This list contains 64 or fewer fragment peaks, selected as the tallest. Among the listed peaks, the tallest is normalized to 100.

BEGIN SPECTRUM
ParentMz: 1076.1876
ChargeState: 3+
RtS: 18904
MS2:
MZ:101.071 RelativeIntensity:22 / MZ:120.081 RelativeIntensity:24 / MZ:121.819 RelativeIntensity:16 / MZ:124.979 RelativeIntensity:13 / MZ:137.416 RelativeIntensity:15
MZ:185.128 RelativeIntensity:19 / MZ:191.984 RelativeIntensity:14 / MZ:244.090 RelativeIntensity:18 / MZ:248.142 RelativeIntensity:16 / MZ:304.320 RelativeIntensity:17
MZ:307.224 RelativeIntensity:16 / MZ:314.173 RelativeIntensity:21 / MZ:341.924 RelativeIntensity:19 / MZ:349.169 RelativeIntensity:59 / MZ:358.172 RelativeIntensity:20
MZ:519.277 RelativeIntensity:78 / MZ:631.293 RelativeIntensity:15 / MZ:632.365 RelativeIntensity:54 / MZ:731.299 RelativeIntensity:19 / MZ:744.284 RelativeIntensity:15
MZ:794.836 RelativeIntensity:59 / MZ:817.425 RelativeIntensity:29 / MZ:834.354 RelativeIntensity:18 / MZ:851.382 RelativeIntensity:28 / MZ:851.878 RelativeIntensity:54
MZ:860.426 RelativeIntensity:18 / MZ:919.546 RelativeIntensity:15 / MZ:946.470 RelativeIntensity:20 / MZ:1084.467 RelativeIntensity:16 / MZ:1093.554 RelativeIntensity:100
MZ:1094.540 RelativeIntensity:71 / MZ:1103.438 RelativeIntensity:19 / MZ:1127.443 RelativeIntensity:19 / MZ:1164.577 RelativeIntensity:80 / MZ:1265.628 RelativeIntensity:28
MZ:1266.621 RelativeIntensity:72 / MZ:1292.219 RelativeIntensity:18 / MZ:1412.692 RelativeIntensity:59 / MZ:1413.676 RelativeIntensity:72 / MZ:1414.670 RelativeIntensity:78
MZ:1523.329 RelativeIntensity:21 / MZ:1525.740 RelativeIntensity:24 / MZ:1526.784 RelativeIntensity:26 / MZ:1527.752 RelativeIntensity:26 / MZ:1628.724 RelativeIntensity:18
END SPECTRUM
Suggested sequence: LAESTEDQNNETQQLLFTAFENALGLSDK
Confidence: fairly confident, 90%
Chemical formula: C138H216N36O53 | Mass error: +3.0 ppm | Cleavages seen: 13 of 28 | Protein match: Superkiller complex protein 3 (SKIC3, Q6PGP7) | Position in protein: 167-195 | Taxon: Homo sapiens | Precursor neutral mass: 3225.541 Da | Order not shown by the fragments: L1-A2, T5-E6, D7-L16, N22-A23, G25-L26, S27-K29
Peak annotations: 101.07 (immonium Q), 120.08 (immonium F), 185.13 (b2), 244.09 (int(DQ)), 314.17 (b3), 349.17 (y3), 358.17 (int(TQQ)), 519.28 (y5), 631.29 (b6), 632.37 (y6), 817.43 (y8), 946.47 (y9), 1084.47 (b10-H2O), 1093.55 (y10), 1164.58 (y11), 1265.63 (y12), 1412.69 (y13), 1413.68 (y25^2+)

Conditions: Sample species: Homo sapiens. Fragmented by HCD.